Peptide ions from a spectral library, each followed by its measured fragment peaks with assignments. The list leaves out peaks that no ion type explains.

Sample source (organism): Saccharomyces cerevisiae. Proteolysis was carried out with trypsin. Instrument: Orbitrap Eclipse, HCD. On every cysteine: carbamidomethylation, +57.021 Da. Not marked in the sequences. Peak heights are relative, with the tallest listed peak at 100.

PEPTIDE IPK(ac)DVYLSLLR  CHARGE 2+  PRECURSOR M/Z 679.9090
<pre>
126.092[11%] K(ac)-NH3 immonium
136.076[1%] Y immonium
143.118[1%] K(ac) immonium
175.120[6%] y1
183.150[3%] a2
211.145[3%] b2
240.171[4%] int. PK(ac)-CO
268.166[10%] int. PK(ac)
271.178[1%] y2-NH3
286.141[2%] int. K(ac)D
288.204[1%] y2
381.251[6%] b3
383.194[10%] int. PK(ac)D
385.210[1%] int. K(ac)DV
401.288[2%] y3
482.262[6%] int. PK(ac)DV
488.321[6%] y4
496.278[3%] b4
567.352[1%] a5
574.839[2%] y9²⁺
575.340[2%] y9²⁺ iso1
595.347[2%] b5
601.405[8%] y5
614.360[2%] y10-H2O²⁺
623.365[100%] y10²⁺
645.325[3%] int. PK(ac)DVY
758.408[2%] b6
764.469[18%] y6
863.537[13%] y7
978.564[35%] y8
1148.670[24%] y9
1245.725[7%] y10
</pre>
Certainty: firm, 99%